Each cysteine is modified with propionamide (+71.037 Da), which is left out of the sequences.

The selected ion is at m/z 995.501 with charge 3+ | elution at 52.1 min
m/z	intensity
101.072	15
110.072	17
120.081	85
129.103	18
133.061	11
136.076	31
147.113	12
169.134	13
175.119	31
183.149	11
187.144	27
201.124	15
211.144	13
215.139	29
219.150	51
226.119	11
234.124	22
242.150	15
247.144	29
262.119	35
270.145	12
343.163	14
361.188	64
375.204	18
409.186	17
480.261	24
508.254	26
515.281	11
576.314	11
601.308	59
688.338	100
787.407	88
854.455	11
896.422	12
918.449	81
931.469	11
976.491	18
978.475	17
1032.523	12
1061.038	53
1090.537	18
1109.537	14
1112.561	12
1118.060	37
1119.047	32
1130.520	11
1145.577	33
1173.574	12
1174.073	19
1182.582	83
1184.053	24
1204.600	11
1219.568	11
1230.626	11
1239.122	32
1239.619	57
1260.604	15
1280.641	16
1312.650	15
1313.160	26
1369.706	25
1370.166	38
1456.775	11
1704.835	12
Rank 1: VFNFIENPYRPVTFDNLMVSPQNSR
Chance of being right: 0.99
Formula: C135H202N36O39S
Monoisotopic mass: 2983.4651 Da
Backbone bonds with an ion: 14 of 24
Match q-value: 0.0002
Precursor neutral mass: 2983.481 Da
Order not fixed by the main ion series: V1-F2, P8-R10, P11-F14, N16-L17, P21-S24
Marked peaks:
101.072	15	immonium Q
110.072	17	none
120.081	85	immonium F
129.103	18	none
133.061	11	none
136.076	31	immonium Y
147.113	12	none
169.134	13	none
175.119	31	y1
183.149	11	none
187.144	27	none
201.124	15	internal VT
211.144	13	none
215.139	29	none
219.150	51	a2
226.119	11	internal PQ
234.124	22	internal FN-CO
242.150	15	none
247.144	29	b2
262.119	35	internal FN
270.145	12	none
343.163	14	internal DNL
361.188	64	b3
375.204	18	internal NFI
409.186	17	internal FNF
480.261	24	a4
508.254	26	b4
515.281	11	none
576.314	11	none
601.308	59	y5
688.338	100	y6
787.407	88	y7
854.455	11	none
896.422	12	none
918.449	81	y8
931.469	11	none
976.491	18	none
978.475	17	none
1032.523	12	none
1061.038	53	y18^2
1090.537	18	b18-H2O^2
1109.537	14	y19-NH3^2
1112.561	12	none
1118.060	37	y19^2
1119.047	32	none
1130.520	11	none
1145.577	33	y10
1173.574	12	y20-H2O^2
1174.073	19	y20-NH3^2
1182.582	83	y20^2
1184.053	24	none
1204.600	11	none
1219.568	11	none
1230.626	11	none
1239.122	32	y21^2
1239.619	57	y21^2 iso1
1260.604	15	y11
1280.641	16	b10
1312.650	15	y22^2
1313.160	26	y22^2 iso1
1369.706	25	none
1370.166	38	none
1456.775	11	none
1704.835	12	y15

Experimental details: The protease here was trypsin. Spectra from Q Exactive.